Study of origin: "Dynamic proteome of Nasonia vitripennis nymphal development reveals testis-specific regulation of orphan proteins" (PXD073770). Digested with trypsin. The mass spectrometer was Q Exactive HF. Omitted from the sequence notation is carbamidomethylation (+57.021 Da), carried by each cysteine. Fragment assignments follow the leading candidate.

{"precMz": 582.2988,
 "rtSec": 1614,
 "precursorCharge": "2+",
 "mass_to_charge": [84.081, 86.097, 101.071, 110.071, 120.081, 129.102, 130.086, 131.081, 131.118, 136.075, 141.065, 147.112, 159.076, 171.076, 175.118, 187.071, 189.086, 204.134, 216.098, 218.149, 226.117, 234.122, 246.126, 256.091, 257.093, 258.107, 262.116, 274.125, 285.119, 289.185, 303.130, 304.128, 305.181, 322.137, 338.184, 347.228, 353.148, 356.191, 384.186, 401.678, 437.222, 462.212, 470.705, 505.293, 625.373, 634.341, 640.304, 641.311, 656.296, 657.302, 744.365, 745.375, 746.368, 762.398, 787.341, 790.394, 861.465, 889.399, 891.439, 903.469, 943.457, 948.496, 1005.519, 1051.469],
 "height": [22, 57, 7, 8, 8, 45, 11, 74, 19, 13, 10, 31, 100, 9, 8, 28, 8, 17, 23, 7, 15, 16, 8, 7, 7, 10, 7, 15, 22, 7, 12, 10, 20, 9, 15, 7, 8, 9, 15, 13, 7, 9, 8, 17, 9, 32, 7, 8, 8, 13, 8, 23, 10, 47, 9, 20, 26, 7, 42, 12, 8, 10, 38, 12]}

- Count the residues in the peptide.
  It contains 12 residues.

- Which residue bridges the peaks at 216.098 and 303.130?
  The residue matching the gap of 87.032 is serine (S), residue mass 87.032.

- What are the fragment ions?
  147.112 [y1 +K], 204.134 [y2 +G], 305.181 [y3 +T], 505.293 [y5 +SL], 634.341 [y6 +E], 762.398 [y7 +Q], 861.465 [y8 +V], 948.496 [y9 +S], 1005.519 [y10 +G], 159.076 [b2 +SA], 216.098 [b3 +G], 303.130 [b4 +S], 129.102 [y1-H2O], 130.086 [y1-NH3], 745.375 [y7-NH3], 141.065 [b2-H2O], 285.119 [b4-H2O], 384.186 [b5-H2O], 131.081 [a2], 258.107 [internal QE], 84.081 [immonium K-NH3], 86.097 [immonium L/I], 101.071 [immonium Q]

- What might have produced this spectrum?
  SAGSVQESLTGK (99%)

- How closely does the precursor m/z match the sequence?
  The calculated m/z comes out at 582.2988, for an error of +0.1 ppm.

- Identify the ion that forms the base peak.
  m/z 159.076 is assigned as b2, that is, the first 2 residues (SA), charge 1+.